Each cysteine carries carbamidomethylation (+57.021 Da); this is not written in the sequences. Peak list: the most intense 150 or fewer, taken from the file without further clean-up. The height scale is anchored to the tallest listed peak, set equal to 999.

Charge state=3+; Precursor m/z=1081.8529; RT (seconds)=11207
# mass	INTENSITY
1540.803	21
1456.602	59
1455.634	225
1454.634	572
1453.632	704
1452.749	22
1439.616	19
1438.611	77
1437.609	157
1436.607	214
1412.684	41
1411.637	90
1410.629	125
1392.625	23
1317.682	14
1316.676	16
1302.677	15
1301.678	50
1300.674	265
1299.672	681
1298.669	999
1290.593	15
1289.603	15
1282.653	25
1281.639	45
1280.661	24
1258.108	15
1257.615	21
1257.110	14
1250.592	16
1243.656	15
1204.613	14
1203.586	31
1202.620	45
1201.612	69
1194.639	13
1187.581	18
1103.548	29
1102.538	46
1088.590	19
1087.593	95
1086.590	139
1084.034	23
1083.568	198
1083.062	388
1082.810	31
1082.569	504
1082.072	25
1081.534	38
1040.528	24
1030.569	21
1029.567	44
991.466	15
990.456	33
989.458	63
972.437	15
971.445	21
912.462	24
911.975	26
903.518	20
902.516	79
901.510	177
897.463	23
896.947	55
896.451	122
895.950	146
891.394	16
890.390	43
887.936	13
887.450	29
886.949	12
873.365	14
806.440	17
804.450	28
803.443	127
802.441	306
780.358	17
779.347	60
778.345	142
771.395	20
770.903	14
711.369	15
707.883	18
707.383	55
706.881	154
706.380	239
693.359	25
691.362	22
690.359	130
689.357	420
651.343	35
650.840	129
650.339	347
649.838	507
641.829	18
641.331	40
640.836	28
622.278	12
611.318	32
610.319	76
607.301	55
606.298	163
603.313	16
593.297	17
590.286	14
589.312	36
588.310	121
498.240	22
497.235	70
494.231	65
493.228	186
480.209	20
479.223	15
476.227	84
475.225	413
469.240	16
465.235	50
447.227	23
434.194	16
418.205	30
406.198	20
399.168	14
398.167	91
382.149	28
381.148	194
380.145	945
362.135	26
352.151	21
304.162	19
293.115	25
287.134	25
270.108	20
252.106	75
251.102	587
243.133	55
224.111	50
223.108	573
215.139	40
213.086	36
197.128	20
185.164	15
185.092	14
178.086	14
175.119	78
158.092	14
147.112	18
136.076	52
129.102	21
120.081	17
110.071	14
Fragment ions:
- 175.119: y1
- 304.162: y2
- 418.205: y3
- 475.225: y4
- 588.310: y5
- 689.357: y6
- 802.441: y7
- 901.510: y8
- 1029.567: y9
- 1086.590: y10
- 1201.612: y11
- 1298.669: y12
- 649.838: y12 2+
- 706.380: y13 2+
- 1540.803: y14
- 770.903: y14 2+
- 895.950: y16 2+
- 1453.632: b14
- 158.092: y1-NH3
- 287.134: y2-NH3
- 1280.661: y12-H2O
- 1281.639: y12-NH3
- 640.836: y12-H2O 2+
- 641.331: y12-NH3 2+
- 886.949: y16-H2O 2+
- 1436.607: b14-NH3
- 185.092: internal PD-CO
- 197.128: internal IT-H2O
- 213.086: internal PD
- 215.139: internal IT
- 223.108: internal SY-CO
- 243.133: internal EL
- 251.102: internal SY
- 270.108: internal PDG
- 293.115: internal YE
- 362.135: internal SYE-H2O
- 380.145: internal SYE
- 398.167: internal PDGQ
- 406.198: internal YEL
- 493.228: internal SYEL
- 497.235: internal PDGQV
- 610.319: internal PDGQVI
- 136.076: immonium Y
- 224.111: internal SY-CO M+1
- 252.106: internal SY M+1
- 381.148: internal SYE M+1
- 382.149: internal SYE M+2
- 399.168: internal PDGQ M+1
- 476.227: y4 M+1
- 494.231: internal SYEL M+1
- 498.240: internal PDGQV M+1
- 589.312: y5 M+1
- 611.318: internal PDGQVI M+1
- 641.829: y12-NH3 2+ M+1
- 650.339: y12 2+ M+1
- 650.840: y12 2+ M+2
- 651.343: y12 2+ M+3
- 690.359: y6 M+1
- 691.362: y6 M+2
- 706.881: y13 2+ M+1
- 707.383: y13 2+ M+2
- 707.883: y13 2+ M+3
- 803.443: y7 M+1
- 804.450: y7 M+2
- 896.451: y16 2+ M+1
- 896.947: y16 2+ M+2
- 902.516: y8 M+1
- 903.518: y8 M+2
- 1030.569: y9 M+1
- 1087.593: y10 M+1
- 1088.590: y10 M+2
- 1202.620: y11 M+1
- 1282.653: y12-NH3 M+1
- 1299.672: y12 M+1
- 1300.674: y12 M+2
- 1301.678: y12 M+3
- 1437.609: b14-NH3 M+1
- 1438.611: b14-NH3 M+2
- 1439.616: b14-NH3 M+3
- 1454.634: b14 M+1
- 1455.634: b14 M+2
Rank 1: QEMAM(ox)AASSSSVEKSYELPDGQVITIGNER
How sure: 50%
Also possible: QEM(ox)AMAASSSSVEKSYELPDGQVITIGNER (confidence 35%)
The peaks do not settle the modification site.

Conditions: Sampled organism(s): Homo sapiens. Sample details: material: cell line; strain: KURAMOCHI. The fragmentation method was HCD.